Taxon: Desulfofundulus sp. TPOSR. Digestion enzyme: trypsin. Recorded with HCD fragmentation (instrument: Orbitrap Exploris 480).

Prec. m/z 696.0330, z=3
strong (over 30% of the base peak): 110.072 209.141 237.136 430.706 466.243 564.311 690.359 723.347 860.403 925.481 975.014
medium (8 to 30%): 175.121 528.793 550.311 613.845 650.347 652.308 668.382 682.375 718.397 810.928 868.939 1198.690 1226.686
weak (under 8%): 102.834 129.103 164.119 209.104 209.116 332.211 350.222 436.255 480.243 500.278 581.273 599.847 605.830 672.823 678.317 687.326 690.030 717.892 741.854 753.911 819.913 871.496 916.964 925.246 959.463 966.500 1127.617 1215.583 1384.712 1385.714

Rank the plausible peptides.
HVLVRHEQGAVHAADGYAR (confidence 99%)

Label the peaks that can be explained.
925.48: y17++
110.07: Imm-H
723.35: y7
209.14: a2
237.14: b2
564.31: b10++
975.01: y18++
430.71: y8++
466.24: y4
860.40: y8
690.36: prec-NH3+++
682.38: b12++
613.85: b11++
652.31: y6
1226.69: b11
810.93: b15++
175.12: y1
868.94: y16++
528.79: b9++
1198.69: a11
650.35: y18+++
480.24: y9++
690.03: prec-H2O+++
1127.62: b10
717.89: b13++
871.50: b7
350.22: b3
916.96: y17-NH3++
581.27: y5
500.28: b8++
209.10: internal-HA
436.26: b7++
966.50: y18-NH3++
672.82: y13++
1215.58: y12
332.21: b3-H2O